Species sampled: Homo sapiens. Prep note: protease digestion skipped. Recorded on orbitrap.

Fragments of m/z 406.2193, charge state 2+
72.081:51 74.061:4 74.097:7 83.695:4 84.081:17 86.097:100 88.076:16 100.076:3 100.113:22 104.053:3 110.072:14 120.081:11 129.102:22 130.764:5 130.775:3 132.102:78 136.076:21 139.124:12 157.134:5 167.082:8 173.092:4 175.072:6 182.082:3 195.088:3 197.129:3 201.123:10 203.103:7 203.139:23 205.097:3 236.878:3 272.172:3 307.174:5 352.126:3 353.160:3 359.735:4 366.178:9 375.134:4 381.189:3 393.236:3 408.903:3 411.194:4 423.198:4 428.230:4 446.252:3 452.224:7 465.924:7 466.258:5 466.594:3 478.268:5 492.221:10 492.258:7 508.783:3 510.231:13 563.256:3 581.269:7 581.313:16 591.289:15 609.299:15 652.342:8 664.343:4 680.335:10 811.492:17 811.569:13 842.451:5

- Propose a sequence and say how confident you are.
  {"VEHGSVAL": "99%"}

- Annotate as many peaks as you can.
  72.081 Imm-V
86.097 Imm-L/I
110.072 Imm-H
132.102 y(1)
195.088 HG internal
201.123 a(2)
203.139 y(2)
366.178 b(3)
381.189 HGSV internal
423.198 b(4)
492.221 b(5)-H2O
510.231 b(5)
591.289 b(6)-H2O
609.299 b(6)
652.342 a(7)
680.335 b(7)

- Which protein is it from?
  Talin-1 (TLN1, Q9Y490), residues 442 to 449.